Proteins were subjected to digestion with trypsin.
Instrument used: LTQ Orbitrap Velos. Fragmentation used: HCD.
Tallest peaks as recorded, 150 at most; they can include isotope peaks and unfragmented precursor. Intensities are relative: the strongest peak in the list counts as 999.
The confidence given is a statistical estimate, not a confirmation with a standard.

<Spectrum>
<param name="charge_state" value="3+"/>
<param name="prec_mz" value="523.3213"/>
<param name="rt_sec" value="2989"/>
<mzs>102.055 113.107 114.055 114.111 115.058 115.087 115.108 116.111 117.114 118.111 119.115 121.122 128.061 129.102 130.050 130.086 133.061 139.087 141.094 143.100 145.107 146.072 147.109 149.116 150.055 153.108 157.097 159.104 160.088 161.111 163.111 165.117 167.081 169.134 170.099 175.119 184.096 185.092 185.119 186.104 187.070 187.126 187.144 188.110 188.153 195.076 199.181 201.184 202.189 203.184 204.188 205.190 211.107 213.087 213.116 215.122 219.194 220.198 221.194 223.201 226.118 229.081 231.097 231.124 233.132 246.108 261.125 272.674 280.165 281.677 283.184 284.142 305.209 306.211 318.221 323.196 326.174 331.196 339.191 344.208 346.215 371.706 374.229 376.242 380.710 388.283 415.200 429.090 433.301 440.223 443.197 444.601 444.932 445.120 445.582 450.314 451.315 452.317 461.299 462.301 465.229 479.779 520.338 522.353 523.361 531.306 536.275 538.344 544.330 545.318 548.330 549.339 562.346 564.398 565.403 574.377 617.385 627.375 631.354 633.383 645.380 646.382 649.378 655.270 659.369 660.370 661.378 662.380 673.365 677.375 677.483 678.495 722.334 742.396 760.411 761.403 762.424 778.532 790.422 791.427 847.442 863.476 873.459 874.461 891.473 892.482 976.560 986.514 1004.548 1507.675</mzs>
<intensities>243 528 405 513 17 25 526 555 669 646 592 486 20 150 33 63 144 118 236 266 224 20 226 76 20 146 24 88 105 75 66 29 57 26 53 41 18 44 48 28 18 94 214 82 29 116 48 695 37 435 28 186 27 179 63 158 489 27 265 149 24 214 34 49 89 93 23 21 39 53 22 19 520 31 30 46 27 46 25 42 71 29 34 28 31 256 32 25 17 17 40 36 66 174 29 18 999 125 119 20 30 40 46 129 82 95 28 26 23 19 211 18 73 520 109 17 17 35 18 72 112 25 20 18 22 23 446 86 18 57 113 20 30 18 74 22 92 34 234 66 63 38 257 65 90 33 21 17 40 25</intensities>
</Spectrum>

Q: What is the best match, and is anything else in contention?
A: [Acetyl]-ADK[iTRAQ8plex]ETLLK[iTRAQ8plex], firm

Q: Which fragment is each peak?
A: 451.315 y1; 117.114 reporter; 118.111 reporter; 119.115 reporter; 116.111 reporter; 113.107 reporter; 115.108 reporter; 305.209 cleaved tag; 564.398 y2; 114.111 reporter; 121.122 reporter; 661.378 b3; 873.459 b5-H2O; 102.055 immonium E; 790.422 b4; 229.081 b2; 452.317 y1 isotope; 677.483 y3; 565.403 y2 isotope; 762.424 a4; 891.473 b5; 662.380 b3 isotope; 633.383 a3; 791.427 b4 isotope; 874.461 b5-H2O isotope; 677.375 internal DK[iTRAQ8plex]E; 331.196 b3++; 1004.548 b6; 863.476 a5; 778.532 y4; 892.482 b5 isotope; 306.211 cleaved tag isotope; 659.369 internal DK[iTRAQ8plex]E-H2O; 976.560 a6; 678.495 y3 isotope; 433.301 y1-H2O

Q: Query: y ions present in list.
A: y1, y2, y3 and y4.

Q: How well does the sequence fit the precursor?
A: Theoretical m/z = 523.3220, thus error = -1.4 ppm.